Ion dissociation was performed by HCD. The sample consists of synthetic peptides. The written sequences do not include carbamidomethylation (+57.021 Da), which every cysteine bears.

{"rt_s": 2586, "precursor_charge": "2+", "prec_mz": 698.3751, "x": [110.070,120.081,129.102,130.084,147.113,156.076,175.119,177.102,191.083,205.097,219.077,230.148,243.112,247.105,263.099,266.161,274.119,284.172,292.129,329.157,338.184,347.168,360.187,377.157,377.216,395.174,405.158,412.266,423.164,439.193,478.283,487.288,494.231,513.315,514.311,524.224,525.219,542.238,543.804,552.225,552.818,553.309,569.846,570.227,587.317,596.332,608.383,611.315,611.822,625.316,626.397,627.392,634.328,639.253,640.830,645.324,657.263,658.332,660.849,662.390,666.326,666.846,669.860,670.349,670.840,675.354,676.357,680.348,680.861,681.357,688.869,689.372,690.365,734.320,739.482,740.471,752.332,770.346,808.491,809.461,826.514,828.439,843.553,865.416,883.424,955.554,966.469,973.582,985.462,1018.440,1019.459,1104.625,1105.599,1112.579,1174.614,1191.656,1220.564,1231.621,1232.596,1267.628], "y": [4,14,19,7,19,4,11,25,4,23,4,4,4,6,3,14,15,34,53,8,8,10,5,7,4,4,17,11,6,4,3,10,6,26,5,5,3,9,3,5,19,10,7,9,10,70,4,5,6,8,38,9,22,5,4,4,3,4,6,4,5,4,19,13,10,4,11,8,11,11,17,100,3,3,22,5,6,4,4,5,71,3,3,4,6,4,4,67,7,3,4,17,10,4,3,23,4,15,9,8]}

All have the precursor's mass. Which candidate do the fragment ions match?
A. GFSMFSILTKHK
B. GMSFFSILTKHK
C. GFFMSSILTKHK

Option A, GFSMFSILTKHK.

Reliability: firm, 99%
Labelled peaks:
mz,ion
147.113,y1
284.172,y2
412.266,y3
513.315,y4
626.397,y5
739.482,y6
826.514,y7
973.582,y8
487.288,y8^2
1104.625,y9
552.818,y9^2
1191.656,y10
596.332,y10^2
669.860,y11^2
205.097,b2
292.129,b3
423.164,b4
657.263,b6
770.346,b7
1112.579,b10
625.316,b11^2
129.102,y1-18
130.084,y1-17
266.161,y2-18
608.383,y5-18
478.283,y8-18^2
543.804,y9-18^2
1174.614,y10-17
274.119,b3-18
405.158,b4-18
552.225,b5-18
639.253,b6-18
752.332,b7-18
865.416,b8-18
966.469,b9-18
1231.621,b11-18
1232.596,b11-17
177.102,a2
395.174,a4
689.372,parent-18^2
230.148,int. TK
110.070,immonium H
120.081,immonium F